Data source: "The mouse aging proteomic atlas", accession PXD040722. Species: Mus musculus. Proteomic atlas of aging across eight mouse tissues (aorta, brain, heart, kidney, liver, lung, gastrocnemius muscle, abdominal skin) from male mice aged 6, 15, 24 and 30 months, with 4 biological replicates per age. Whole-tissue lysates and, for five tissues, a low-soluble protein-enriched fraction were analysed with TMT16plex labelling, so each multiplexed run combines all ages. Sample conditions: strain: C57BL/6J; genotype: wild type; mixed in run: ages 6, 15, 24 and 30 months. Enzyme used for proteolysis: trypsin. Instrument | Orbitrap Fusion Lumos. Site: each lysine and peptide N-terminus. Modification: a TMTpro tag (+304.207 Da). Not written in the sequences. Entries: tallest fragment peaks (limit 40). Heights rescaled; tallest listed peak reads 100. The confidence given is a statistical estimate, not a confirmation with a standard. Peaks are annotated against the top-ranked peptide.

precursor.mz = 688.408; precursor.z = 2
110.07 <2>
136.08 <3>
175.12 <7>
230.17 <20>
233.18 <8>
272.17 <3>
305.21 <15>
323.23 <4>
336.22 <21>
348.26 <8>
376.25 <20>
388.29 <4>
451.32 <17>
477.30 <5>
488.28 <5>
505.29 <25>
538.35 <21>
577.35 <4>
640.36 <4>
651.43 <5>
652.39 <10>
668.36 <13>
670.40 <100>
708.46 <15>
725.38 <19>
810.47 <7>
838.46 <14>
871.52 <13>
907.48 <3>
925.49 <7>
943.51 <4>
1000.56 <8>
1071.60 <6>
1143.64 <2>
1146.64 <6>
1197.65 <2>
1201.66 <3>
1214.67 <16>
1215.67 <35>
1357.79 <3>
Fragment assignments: 136.08 is imm. Y, 305.21 is whole tag, 348.26 is a1, 376.25 is b1, 451.32 is y1, 477.30 is a2, 505.29 is b2, 538.35 is y2, 640.36 is a3, 651.43 is y3, 668.36 is b3, 708.46 is y4, 725.38 is b4, 810.47 is a5, 838.46 is b5, 871.52 is y5, 907.48 is b6-H2O, 925.49 is b6, 1000.56 is y6
Putative IDs:
1) AEYGLSK - 0.99
Modifications: only the fixed ones
Theoretical neutral mass: 1374.8004 Da
Share of listed intensity explained: 46%
Bond coverage: 6 of 6
Source protein: Diacylglycerol O-acyltransferase 2-like protein 6 (Dgat2l6, A2ADU8)
Residues: 324-330
Species: Mus musculus
Measured neutral mass: 1374.801 Da
Stretches of unproven order: none